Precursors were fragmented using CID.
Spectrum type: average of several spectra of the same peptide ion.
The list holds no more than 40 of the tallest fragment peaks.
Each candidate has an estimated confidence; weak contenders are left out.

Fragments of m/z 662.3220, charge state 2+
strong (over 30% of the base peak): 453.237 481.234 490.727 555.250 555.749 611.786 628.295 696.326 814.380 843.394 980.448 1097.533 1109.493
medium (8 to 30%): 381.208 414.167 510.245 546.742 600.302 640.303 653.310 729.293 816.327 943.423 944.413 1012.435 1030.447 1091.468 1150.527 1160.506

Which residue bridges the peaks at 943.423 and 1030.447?
The residue mass of serine (S) is 87.032, which matches the gap of 87.024.

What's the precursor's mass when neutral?
In daltons, 1322.629, from (m/z − 1.00728) × 2.

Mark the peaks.
y3 +SFK at 381.208 | y4 +E at 510.245 | y5 +W at 696.326 | y6 +F at 843.394 | y7 +H at 980.448 | y7++ at 490.727 | y8 +E at 1109.493 | y8++ at 555.250 | y9++ +L at 611.786 | b4 at 481.234 | b5 +F at 628.295 | b6 +W at 814.380 | b7 +E at 943.423 | b8 +S at 1030.447 | y8-H2O at 1091.468 | y8-NH3++ at 546.742 | b8-H2O at 1012.435 | a4 at 453.237 | a5 at 600.302 | precursor-H2O++ at 653.310 | EHF internal at 414.167 | y8++ iso1 at 555.749 | b7 iso1 at 944.413

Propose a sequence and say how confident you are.
TLEHFWESFK
Confidence: confident

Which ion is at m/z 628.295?
m/z 628.295, ion b5, the first 5 residues (TLEHF), charge 1+.